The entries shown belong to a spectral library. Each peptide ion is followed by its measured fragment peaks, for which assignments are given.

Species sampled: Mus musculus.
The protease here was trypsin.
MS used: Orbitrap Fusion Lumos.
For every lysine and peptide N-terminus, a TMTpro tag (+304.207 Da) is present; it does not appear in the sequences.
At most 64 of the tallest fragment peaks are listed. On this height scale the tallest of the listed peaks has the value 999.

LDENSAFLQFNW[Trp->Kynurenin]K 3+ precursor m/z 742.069
110.071 75
120.080 900 immonium F
136.075 45
174.055 69
175.119 164
225.123 49
230.170 145
231.113 104
233.164 119 int(FL-CO)
242.149 139 int(LQ)
248.138 51
252.134 57
259.107 41
261.159 55 int(FL)
262.119 57 int(FN)
267.307 38
305.214 271 cleaved tag
306.975 42
319.193 141
323.225 67
331.688 44
388.288 199
404.280 46
418.227 83
418.298 247 b1
433.273 65
436.227 45
451.319 699 y1
451.354 57
506.324 42
533.325 311 b2
564.314 74
624.368 115 y2-NH3
641.394 372 y2
652.382 49
661.381 46
662.368 294 b3
709.384 341
755.436 466 y3
774.470 58
776.411 307 b4
835.445 48 a5
845.431 999 b5-H2O
863.442 483 b5
885.479 104 y4-NH3
902.502 255 y4
906.486 114 a6
916.469 388 b6-H2O
934.480 716 b6
947.511 49
960.520 50
998.513 63
999.577 48
1013.542 52 y5-NH3
1031.565 92
1053.552 122 a7
1064.526 64 b7-NH3
1078.604 87
1081.546 403 b7
1165.653 46
1194.633 70 b8
1308.709 45
1313.726 65
2069.161 55
Confidence: strong

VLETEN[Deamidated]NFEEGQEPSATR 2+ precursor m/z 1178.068
138.055 39
149.205 28
149.224 28
175.118 165 y1
204.086 24
230.170 124
233.179 41
256.129 40 int(PSA)
258.108 37 int(QE)
259.141 31 y2-NH3
276.165 27 y2
305.214 166 cleaved tag
339.167 24
347.202 31 y3
376.287 292 a1
403.276 25
404.282 625 b1
418.299 25
434.257 33
471.254 29
491.277 52
495.595 23
514.262 121 y5-NH3
517.366 211 b2
531.288 624 y5
618.415 27 a3
634.243 27
646.409 237 b3
660.328 43 y6
701.418 45
719.466 30 a4
747.455 94 b4
758.436 32
845.411 318 y8
848.505 42 a5
858.490 36 b5-H2O
876.501 122 b5
886.499 39
894.514 50
956.438 36 y9-H2O
974.453 199 y9
991.525 222 b6
1080.761 98
1103.498 79 y10
1105.565 94 b7
1124.662 28
1160.587 28
1169.559 65 precursor-NH3++
1250.566 112 y11
1346.589 39 y12-H2O
1347.580 187 y12-NH3
1364.604 999 y12
1381.661 46
1390.579 32
1433.620 51
1461.620 81 y13-H2O
1479.631 260 y13
1510.723 37 b10
1608.677 56 y14
1662.369 27
1709.726 96 y15
1820.756 33 y16-H2O
1838.763 57 y16
1951.848 83 y17
Confidence: very strong

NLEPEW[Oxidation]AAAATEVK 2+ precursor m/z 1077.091
112.871 34
125.760 41
136.700 47
137.130 38
138.055 77
152.266 43
160.436 40
160.562 39
168.888 52
169.820 41
175.119 83
193.655 47
205.206 59
210.935 47
214.087 45
230.170 294
232.176 83
245.328 51
266.569 50
289.363 57
305.214 280 cleaved tag
360.388 55
388.287 90
419.257 433 b1
429.177 144 int(PEW[Oxidation])
451.320 660 y1
467.152 60
500.213 99 int(PEW[Oxidation]A)
504.347 175 a2
508.345 60
532.341 326 b2
550.389 215 y2
571.248 69 int(PEW[Oxidation]AA)
596.365 61
633.389 262 a3
634.337 76
642.290 71 int(PEW[Oxidation]AAA)
661.383 999 b3
679.433 130 y3
769.392 58
780.477 186 y4
851.513 237 y5
887.478 183 b5
922.552 219 y6
993.585 134 y7
1013.544 72
1059.570 334
1064.620 150 y8
1089.549 155 b6
1123.061 62
1160.587 189 b7
1231.622 149 b8
1266.703 75 y9
1302.663 131 b9
1337.679 62
1373.696 101 b10
1492.794 331 y11
1603.834 97 y12-H2O
1993.053 82
1998.050 101
Confidence: strong

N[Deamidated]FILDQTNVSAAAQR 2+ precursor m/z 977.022
175.119 71 y1
230.170 41
286.150 21 y2-NH3
303.177 14 y2
305.214 47 cleaved tag
320.206 11
321.209 999
323.224 28
348.256 13
357.186 11 y3-NH3
374.214 18 y3
418.298 10
419.239 12
420.241 366 b1
445.251 27 y4
451.319 10
516.289 22 y5
558.251 10
567.309 87 b2
586.293 11 y6-NH3
603.320 39 y6
606.324 17
652.398 17 a3
673.401 16
680.393 65 b3
702.388 22 y7
782.515 43
785.526 17
793.476 43 b4
799.404 18 y8-NH3
816.430 29 y8
908.503 60 b5
917.478 32 y9
946.590 13
1001.513 10
1027.525 27 y10-H2O
1045.537 330 y10
1137.609 11 b7
1143.540 15 y11-NH3
1160.562 61 y11
1218.551 16
1251.649 19 b8
1273.647 63 y12
1350.719 20 b9
1386.730 39 y13
1489.775 12
1515.786 16 y14-H2O
1533.799 362 y14
1602.814 10
1630.812 11
1648.823 34
1723.870 17
1774.875 15
1778.890 19
1791.895 37
1792.896 91
1935.029 13
Confidence: very strong

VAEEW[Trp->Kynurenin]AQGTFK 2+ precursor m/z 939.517
114.127 61
121.607 60
147.148 79
161.798 72
164.805 77
171.038 80
173.150 77
186.397 84
208.768 100
230.170 574
232.177 132
233.180 338
284.760 95
290.610 87
298.356 87
303.427 88
305.214 746 cleaved tag
319.192 100
373.618 92
376.252 218
376.288 608 a1
388.287 238
404.283 999 b1
418.264 112
418.297 169
426.665 114
451.320 900 y1
468.278 117
475.321 544 b2
576.366 172 a3
581.364 118 y2-NH3
598.388 536 y2
604.362 553 b3
699.435 353 y3
705.409 164 a4
733.406 487 b4
736.200 97
738.451 124 y4-H2O
750.432 598
756.457 692 y4
793.496 101
843.048 101
866.505 136 y5-H2O
867.487 155 y5-NH3
884.516 403 y5
923.479 779 b5
931.009 134 precursor-NH3++
955.551 401 y6
994.515 659 b6
1011.535 205
1122.573 423 b7
1128.598 171 y7-NH3
1145.620 234 y7
1179.605 161 b8
1274.673 151 y8
1280.637 200 b9
1474.744 202 y10
1508.744 108
1699.878 147
1704.881 174
1706.886 131
1716.892 175
1717.892 640
1721.904 444
Confidence: strong